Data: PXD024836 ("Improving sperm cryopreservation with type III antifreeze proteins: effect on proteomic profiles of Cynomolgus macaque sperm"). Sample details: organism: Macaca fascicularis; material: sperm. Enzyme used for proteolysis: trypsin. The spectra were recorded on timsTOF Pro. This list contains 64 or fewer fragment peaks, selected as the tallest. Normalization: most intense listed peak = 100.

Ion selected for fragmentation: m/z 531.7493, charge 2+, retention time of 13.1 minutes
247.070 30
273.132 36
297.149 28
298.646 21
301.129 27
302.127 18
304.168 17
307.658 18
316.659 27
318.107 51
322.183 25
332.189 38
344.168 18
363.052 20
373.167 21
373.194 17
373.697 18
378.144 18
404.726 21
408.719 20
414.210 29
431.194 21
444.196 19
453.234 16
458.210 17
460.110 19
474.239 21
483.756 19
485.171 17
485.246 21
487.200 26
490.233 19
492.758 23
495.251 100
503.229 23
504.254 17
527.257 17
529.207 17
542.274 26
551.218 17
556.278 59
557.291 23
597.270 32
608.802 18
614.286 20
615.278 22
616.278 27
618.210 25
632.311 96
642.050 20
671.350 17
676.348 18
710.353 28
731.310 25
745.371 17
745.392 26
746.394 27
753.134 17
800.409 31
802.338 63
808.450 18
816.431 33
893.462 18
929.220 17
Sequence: DMALHYANK (confidence 99%)
Mods: none; Chemical formula: C46H71N13O14S; Calculated monoisotopic mass: 1061.4964 Da; Precursor mass error: -11.6 ppm; Backbone bonds with an ion: 7 of 8; Peptide ends: one end was not made by the enzyme; Order not shown by the fragments: N8-K9
Identified fragments: 247.07 = b2, 316.66 = y5 2+, 318.11 = b3, 322.18 = ALH internal, 332.19 = y3, 373.19 = y6 2+, 408.72 = y7 2+, 414.21 = LHY internal, 431.19 = b4, 474.24 = y8 2+, 485.25 = ALHY internal, 495.25 = y4, 615.28 = y5-NH3, 632.31 = y5, 731.31 = b6, 745.39 = y6, 802.34 = b7, 816.43 = y7